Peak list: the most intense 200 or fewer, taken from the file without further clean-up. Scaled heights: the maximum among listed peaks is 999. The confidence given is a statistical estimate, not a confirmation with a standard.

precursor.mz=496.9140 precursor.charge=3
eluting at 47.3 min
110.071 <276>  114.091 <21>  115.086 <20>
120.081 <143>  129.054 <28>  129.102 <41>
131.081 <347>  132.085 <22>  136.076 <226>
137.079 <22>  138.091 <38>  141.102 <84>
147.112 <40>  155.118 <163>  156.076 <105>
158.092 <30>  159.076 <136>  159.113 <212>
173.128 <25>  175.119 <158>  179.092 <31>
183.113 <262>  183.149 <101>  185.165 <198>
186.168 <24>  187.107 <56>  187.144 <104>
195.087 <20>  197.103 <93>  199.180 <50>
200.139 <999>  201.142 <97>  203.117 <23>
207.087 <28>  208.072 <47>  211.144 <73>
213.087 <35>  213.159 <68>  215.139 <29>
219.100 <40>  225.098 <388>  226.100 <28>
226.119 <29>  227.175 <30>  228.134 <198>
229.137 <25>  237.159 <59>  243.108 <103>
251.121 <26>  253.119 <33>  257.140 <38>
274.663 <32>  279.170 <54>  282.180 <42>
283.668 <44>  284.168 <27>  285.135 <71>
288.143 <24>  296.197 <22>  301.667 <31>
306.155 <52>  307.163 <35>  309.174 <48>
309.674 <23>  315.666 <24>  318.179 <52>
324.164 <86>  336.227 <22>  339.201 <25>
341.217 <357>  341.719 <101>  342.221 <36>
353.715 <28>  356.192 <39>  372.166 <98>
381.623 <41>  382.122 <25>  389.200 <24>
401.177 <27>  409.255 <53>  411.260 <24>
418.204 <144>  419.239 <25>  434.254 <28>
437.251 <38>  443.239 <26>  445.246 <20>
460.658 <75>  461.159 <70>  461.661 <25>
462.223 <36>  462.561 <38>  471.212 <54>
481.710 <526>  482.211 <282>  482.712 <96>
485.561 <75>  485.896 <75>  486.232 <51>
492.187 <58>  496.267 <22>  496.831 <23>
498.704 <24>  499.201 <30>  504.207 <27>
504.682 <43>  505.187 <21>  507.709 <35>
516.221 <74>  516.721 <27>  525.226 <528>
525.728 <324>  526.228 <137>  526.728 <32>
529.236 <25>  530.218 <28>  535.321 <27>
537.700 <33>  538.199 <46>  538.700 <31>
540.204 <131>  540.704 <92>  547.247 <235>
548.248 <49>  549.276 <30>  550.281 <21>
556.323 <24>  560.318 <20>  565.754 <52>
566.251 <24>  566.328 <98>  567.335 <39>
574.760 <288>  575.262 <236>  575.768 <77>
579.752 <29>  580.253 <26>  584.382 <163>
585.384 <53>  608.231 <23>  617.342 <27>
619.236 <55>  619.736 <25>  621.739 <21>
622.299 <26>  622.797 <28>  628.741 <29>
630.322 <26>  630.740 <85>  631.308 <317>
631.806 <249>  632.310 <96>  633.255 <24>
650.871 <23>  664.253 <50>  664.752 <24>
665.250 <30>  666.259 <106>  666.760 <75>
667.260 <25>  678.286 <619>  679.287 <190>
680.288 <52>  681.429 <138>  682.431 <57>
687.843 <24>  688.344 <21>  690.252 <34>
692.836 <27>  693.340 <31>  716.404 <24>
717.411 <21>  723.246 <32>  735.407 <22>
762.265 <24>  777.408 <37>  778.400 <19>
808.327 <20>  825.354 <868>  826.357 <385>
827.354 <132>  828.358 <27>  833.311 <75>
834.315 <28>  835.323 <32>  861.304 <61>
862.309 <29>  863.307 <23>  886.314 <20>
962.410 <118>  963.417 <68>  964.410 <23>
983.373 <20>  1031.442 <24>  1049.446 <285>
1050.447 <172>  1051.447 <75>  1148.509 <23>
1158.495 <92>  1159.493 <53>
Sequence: NLLVSHFMENER (99%)
Modified residues: none | Monoisotopic mass: 1487.7191 Da | Backbone bonds with an ion: 10 of 11 | Protein match: Ephexin-1 (NGEF, Q8N5V2) | Residues: 293-304 | Measured neutral mass: 1487.720 Da | Stretches of unproven order: N10-E11
Ions assigned: {"175.119": "y1", "418.204": "y3", "547.247": "y4", "678.286": "y5", "825.354": "y6", "962.410": "y7", "481.710": "y7++", "1049.446": "y8", "525.226": "y8++", "1148.509": "y9", "574.760": "y9++", "631.308": "y10++", "687.843": "y11++", "228.134": "b2", "341.217": "b3", "158.092": "y1-NH3", "401.177": "y3-NH3", "529.236": "y4-H2O", "530.218": "y4-NH3", "808.327": "y6-NH3", "1031.442": "y8-H2O", "516.221": "y8-H2O++", "565.754": "y9-H2O++", "622.299": "y10-H2O++", "200.139": "a2", "159.113": "int(VS-CO)", "185.165": "int(LV-CO)", "187.107": "int(VS)", "197.103": "int(SH-CO)", "199.180": "int(LL-CO)", "207.087": "int(SH-H2O)", "213.159": "int(LV)", "225.098": "int(SH)", "227.175": "int(LL)", "257.140": "int(HF-CO)", "285.135": "int(HF)", "306.155": "int(VSH-H2O)", "324.164": "int(VSH)", "372.166": "int(SHF)", "437.251": "int(LVSH)", "110.071": "immonium H", "120.081": "immonium F", "186.168": "int(LV-CO) iso1", "201.142": "a2 iso1", "226.100": "int(SH) iso1", "229.137": "b2 iso1", "342.221": "b3 iso1", "482.211": "y7++ iso1", "482.712": "y7++ iso2", "516.721": "y8-H2O++ iso1", "525.728": "y8++ iso1", "526.228": "y8++ iso2", "526.728": "y8++ iso3", "548.248": "y4 iso1", "566.251": "y9-H2O++ iso1", "575.262": "y9++ iso1", "575.768": "y9++ iso2", "622.797": "y10-H2O++ iso1", "631.806": "y10++ iso1", "632.310": "y10++ iso2", "679.287": "y5 iso1", "680.288": "y5 iso2", "688.344": "y11++ iso1", "826.357": "y6 iso1", "827.354": "y6 iso2", "828.358": "y6 iso3", "963.417": "y7 iso1", "1050.447": "y8 iso1", "1051.447": "y8 iso2"}

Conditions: Organism of origin: Homo sapiens. Fragmentation type: HCD.